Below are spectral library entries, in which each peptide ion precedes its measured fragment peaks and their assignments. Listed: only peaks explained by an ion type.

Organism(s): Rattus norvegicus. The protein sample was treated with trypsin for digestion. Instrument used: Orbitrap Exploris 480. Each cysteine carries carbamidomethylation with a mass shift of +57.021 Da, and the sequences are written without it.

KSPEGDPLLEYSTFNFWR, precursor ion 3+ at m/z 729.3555
120.081(65) <imm(F)>
136.076(100) <imm(Y)>
159.091(19) <imm(W)>
175.119(34) <y(1)>
183.149(10) <int PL-CO>
185.092(6) <int SP>
199.108(4) <b(2)-NH3>
199.181(7) <int LL-CO>
211.145(9) <int PL>
215.139(8) <int LE-CO>
227.103(9) <int PE>
227.175(5) <int LL>
243.134(10) <int LE>
265.118(24) <int EY-CO>
293.113(11) <int EY>
361.199(9) <y(2)>
399.151(14) <int PEGD>
508.270(7) <y(3)>
609.286(6) <int PEGDPL>
614.277(21) <b(6)>
622.308(19) <y(4)>
711.330(10) <b(7)>
769.376(23) <y(5)>
824.416(49) <b(8)>
870.426(28) <y(6)>
937.502(17) <b(9)>
957.457(36) <y(7)>
1066.542(24) <b(10)>
1120.517(20) <y(8)>
1249.564(17) <y(9)>
1362.644(5) <y(10)>
1457.719(21) <y(11)-H2O>
Confidence: very high

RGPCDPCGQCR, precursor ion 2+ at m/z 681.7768
129.113(3) <a(1)>
133.043(4) <imm(C(cam))>
175.119(85) <y(1)>
197.104(5) <b(2)-NH3>
318.123(6) <y(2)-NH3>
373.117(3) <int PCD>
443.170(3) <int PCGQ>
471.215(4) <b(4)>
586.240(86) <b(5)>
673.262(24) <precursor-NH3++>
777.313(100) <y(6)>
843.320(4) <b(7)>
1000.414(3) <a(9)>
1028.399(4) <b(9)>
1206.449(5) <y(10)>
Confidence: very high